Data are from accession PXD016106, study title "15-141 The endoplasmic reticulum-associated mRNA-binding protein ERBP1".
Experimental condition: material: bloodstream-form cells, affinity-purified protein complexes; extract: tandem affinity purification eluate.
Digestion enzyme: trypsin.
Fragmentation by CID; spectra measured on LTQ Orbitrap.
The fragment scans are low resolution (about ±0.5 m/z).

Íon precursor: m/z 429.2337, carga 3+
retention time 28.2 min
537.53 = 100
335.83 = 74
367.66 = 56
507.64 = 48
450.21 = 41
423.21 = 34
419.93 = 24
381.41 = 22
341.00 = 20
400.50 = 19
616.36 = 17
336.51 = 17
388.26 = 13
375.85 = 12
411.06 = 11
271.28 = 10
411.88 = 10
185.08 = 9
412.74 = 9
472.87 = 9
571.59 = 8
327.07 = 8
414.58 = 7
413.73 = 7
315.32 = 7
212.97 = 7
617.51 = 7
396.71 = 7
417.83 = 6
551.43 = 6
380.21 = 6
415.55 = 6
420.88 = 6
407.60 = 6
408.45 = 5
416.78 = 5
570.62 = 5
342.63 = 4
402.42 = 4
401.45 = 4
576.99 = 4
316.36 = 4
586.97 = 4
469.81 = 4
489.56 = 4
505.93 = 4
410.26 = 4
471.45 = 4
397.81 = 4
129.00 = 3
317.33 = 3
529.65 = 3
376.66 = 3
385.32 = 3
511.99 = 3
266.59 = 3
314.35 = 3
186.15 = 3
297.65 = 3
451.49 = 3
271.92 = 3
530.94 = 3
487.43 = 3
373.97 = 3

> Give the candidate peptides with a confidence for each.
SGKDVEERIPR
ID confidence: 99%

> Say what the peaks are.
y3 = 385.32 | y4^2 = 271.28 | y5^2 = 335.83 | y7^2 = 450.21 | y9^3 = 381.41 | b4 = 388.26 | b6 = 616.36 | y6^2 or y10^3 = 400.50 | y8^2 or b9^2 = 507.64 | parent-H2O^3 = 423.21 | b6+i = 617.51

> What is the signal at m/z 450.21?
The m/z 450.21 peak is y7^2, meaning the last 7 residues (VEERIPR), charge 2+.

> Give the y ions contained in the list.
y3, y4, y5, y7 and y9.

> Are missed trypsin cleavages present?
Yes: after K3 and R8 (2 in all).